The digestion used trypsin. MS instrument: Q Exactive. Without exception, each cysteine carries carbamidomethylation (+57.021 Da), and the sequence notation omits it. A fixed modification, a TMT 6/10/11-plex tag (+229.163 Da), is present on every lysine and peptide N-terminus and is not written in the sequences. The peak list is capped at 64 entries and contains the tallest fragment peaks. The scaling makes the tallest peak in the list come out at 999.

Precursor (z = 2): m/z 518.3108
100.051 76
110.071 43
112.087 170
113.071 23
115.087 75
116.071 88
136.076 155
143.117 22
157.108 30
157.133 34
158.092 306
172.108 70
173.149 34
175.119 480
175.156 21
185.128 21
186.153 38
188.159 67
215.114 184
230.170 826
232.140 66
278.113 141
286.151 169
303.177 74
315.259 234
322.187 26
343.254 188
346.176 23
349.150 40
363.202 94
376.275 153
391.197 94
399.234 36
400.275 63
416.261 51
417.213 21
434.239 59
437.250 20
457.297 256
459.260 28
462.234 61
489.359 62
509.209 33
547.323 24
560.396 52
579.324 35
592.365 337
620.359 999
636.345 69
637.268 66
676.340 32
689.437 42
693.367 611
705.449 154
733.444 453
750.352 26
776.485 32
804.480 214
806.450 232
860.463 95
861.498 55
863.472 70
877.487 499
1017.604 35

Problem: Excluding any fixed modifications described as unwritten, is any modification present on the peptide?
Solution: Negative.

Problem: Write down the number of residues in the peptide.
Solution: 8 residues.

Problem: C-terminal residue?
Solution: Arginine, i.e. R.

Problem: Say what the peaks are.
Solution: y1 (175.119) | y2 (232.140) | y3 (303.177) | y4 (416.261) | y5 (579.324) | y6 (636.345) | y7 (693.367) | b1 (343.254) | b2 (400.275) | b3 (457.297) | b4 (620.359) | b5 (733.444) | b6 (804.480) | b7 (861.498) | y1-H2O (157.108) | y1-NH3 (158.092) | y2-NH3 (215.114) | y3-NH3 (286.151) | y4-NH3 (399.234) | y7-NH3 (676.340) | a1 (315.259) | a4 (592.365) | a5 (705.449) | a6 (776.485) | internal-IA-CO (157.133) | internal-IA (185.128) | internal-GGY (278.113) | internal-GGYI (391.197) | R-NH3 immonium (112.087) | Y immonium (136.076) | intact tag (230.170)

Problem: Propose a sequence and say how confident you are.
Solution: IGGYIAGR (0.99)

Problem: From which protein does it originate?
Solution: Aminotransferase class I/II-fold pyridoxal phosphate-dependent enzyme (GAY51_07600, A0A6B5I0I7), residues 234 to 241; number of other genes with the same peptide: 17.

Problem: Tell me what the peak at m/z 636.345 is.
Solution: The annotation at m/z 636.345 is y6, which stands for the last 6 residues (GYIAGR), charge 1+.

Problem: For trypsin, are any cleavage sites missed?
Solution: None present.

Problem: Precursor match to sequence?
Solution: The expected m/z is 518.3111, making the error -0.5 ppm.